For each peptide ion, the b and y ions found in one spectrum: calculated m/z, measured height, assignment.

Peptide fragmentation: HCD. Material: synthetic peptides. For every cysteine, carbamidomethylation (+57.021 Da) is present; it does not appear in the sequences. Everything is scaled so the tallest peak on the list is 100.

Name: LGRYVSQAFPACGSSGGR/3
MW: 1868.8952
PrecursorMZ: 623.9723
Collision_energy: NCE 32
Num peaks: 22
171.113 2 b2
175.119 2 y1
289.162 1 y3
327.214 1 b3
340.643 3 y7++
376.194 3 y4
402.722 5 b7++
424.688 42 y9++
438.240 7 b8++
463.226 3 y5
498.222 6 y10++
520.247 16 y6
589.346 3 b5
676.378 2 b6
680.278 29 y7
751.315 21 y8
804.436 10 b7
848.368 100 y9
875.473 40 b8
1022.542 25 b9
1066.474 2 y11
1190.632 1 b11

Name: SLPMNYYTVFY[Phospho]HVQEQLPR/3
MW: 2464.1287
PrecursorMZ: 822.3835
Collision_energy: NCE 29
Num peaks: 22
201.123 24 b2
272.172 24 y2
298.176 4 b3
385.256 9 y3
503.775 17 y8++
513.314 13 y4
625.290 11 y9++
642.357 13 y5
698.824 33 y10++
748.358 24 y11++
770.416 33 y6
798.882 54 y12++
869.484 13 y7
880.414 70 y13++
961.945 48 y14++
1006.543 20 y8
1018.967 100 y15++
1084.487 43 y16++
1133.014 87 y17++
1249.573 9 y9
1396.641 22 y10
1596.757 4 y12

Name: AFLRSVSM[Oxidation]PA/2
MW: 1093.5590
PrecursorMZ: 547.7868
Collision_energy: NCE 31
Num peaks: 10
187.108 100 y2
219.113 4 b2
334.143 3 y3
454.737 2 b8++
488.298 2 b4
674.398 7 b6
761.430 9 b7
763.377 2 y7
876.461 4 y8
908.466 51 b8

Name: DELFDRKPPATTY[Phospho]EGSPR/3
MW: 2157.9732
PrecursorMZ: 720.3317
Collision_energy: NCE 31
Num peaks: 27
175.119 41 y1
245.077 100 b2
272.172 34 y2
358.161 26 b3
416.225 33 y4
445.176 9 y7++
501.256 30 b8++
545.268 12 y5
549.783 9 b9++
579.745 22 y10++
585.301 34 b10++
628.271 100 y11++
635.825 11 b11++
692.319 11 y12++
770.369 21 y13++
776.357 10 b6
788.297 25 y6
827.883 25 y14++
872.385 9 b14++
889.345 47 y7
901.417 68 y15++
904.452 92 b7
957.959 27 y16++
990.393 50 y8
1061.430 21 y9
1158.483 42 y10
1255.535 9 y11

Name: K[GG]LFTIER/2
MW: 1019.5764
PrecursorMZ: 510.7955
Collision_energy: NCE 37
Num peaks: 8
175.119 19 y1
304.162 6 y2
356.229 3 b2
417.246 7 y3
503.298 2 b3
518.293 23 y4
665.362 100 y5
778.446 43 y6

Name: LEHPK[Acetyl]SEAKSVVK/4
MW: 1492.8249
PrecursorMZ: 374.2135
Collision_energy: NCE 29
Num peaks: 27
147.113 41 y1
190.600 9 b3++
243.134 3 b2
246.181 27 y2
280.692 3 y5++
316.211 17 y6++
345.250 5 y3
367.695 4 b6++
372.220 18 y10+++
380.193 21 b3
417.907 14 y11+++
424.248 3 y8++
432.217 1 b7++
432.282 32 y4
460.921 7 y12+++
509.301 9 y9++
557.827 100 y10++
560.377 9 y5
575.299 3 b10++
631.414 6 y6
647.351 5 b5
734.383 5 b6
760.456 3 y7
847.488 20 y8
863.426 3 b7
934.463 3 b8
1017.594 5 y9

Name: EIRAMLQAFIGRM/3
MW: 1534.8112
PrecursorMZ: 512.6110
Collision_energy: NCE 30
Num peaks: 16
238.636 5 y4++
312.170 6 y5++
357.702 11 b6++
363.181 82 y3
421.731 13 b7++
457.250 9 b8++
470.272 6 b4
476.265 99 y4
601.313 47 b5
623.333 84 y5
694.370 100 y6
714.397 60 b6
822.429 9 y7
842.455 24 b7
913.492 48 b8
1060.561 6 b9

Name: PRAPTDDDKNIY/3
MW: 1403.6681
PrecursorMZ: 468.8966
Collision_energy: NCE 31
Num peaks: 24
163.103 4 b3++
182.081 100 y1
211.629 5 b4++
254.161 21 b2
262.153 15 b5++
295.165 5 y2
319.666 23 b6++
325.198 30 b3
377.180 8 b7++
434.693 6 b8++
498.741 30 b9++
523.299 15 b5
537.303 4 y4
555.762 93 b10++
612.304 26 b11++
638.326 16 b6
652.330 6 y5
654.315 1 y11++
753.353 10 b7
767.357 5 y6
868.380 17 b8
882.384 4 y7
996.474 11 b9
1110.517 1 b10

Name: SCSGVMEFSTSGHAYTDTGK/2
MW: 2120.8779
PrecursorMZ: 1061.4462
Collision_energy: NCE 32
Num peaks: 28
147.113 19 y1
204.134 36 y2
248.070 90 b2
305.182 97 y3
335.102 22 b3
392.123 53 b4
420.209 43 y4
491.192 69 b5
521.257 66 y5
622.232 23 b6
684.320 61 y6
686.312 16 y13++
750.834 12 y14++
751.275 12 b7
755.357 70 y7
816.354 27 y15++
892.416 41 y8
894.399 14 y17++
949.437 56 y9
1036.469 56 y10
1137.517 55 y11
1224.549 100 y12
1367.536 17 b13
1371.618 95 y13
1438.573 12 b14
1500.660 65 y14
1631.701 91 y15
1874.823 14 y18

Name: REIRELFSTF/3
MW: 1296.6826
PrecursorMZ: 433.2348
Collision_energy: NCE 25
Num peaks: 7
166.086 48 y1
267.134 6 y2
342.693 1 b5++
399.235 8 b3
472.769 19 b7++
516.285 36 b8++
566.809 100 b9++

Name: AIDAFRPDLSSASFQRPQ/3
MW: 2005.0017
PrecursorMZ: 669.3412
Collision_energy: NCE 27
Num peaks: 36
147.076 7 y1
185.128 23 b2
244.129 8 y2
300.155 11 b3
338.182 4 y5++
371.193 3 b4
381.698 3 y6++
400.230 8 y3
417.217 1 y7++
500.267 2 b9++
528.289 20 y4
543.783 2 b10++
587.299 3 b11++
622.817 1 b12++
666.333 2 b13++
666.831 2 y12++
674.362 4 b6
675.357 20 y5
744.881 4 y13++
762.389 35 y6
818.416 13 y14++
833.426 10 y7
853.934 15 y15++
881.947 5 b16++
886.442 5 b8
911.448 100 y16++
920.458 9 y8
930.474 1 b17++
999.526 5 b9
1007.490 4 y9
1086.558 6 b10
1120.575 3 y10
1173.590 3 b11
1244.627 4 b12
1331.659 1 b13
1332.654 2 y12

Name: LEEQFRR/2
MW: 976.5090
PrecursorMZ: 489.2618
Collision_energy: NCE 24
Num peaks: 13
175.119 28 y1
243.134 25 b2
303.677 40 y4++
331.220 2 y2
368.198 100 y5++
372.177 4 b3
432.720 11 y6++
478.288 4 y3
500.235 3 b4
606.347 2 y4
647.304 1 b5
735.390 5 y5
803.405 23 b6

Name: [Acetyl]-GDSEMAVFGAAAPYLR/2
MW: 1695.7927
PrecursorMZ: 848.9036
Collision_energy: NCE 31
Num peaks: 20
175.119 8 y1
215.066 2 b2
288.203 2 y2
302.098 7 b3
431.141 66 b4
548.319 63 y4
562.181 67 b5
619.356 38 y5
633.218 100 b6
690.393 29 y6
732.287 33 b7
761.430 17 y7
818.452 72 y8
879.355 6 b8
936.377 7 b9
965.520 90 y9
1007.414 3 b10
1064.589 32 y10
1135.626 19 y11
1266.666 8 y12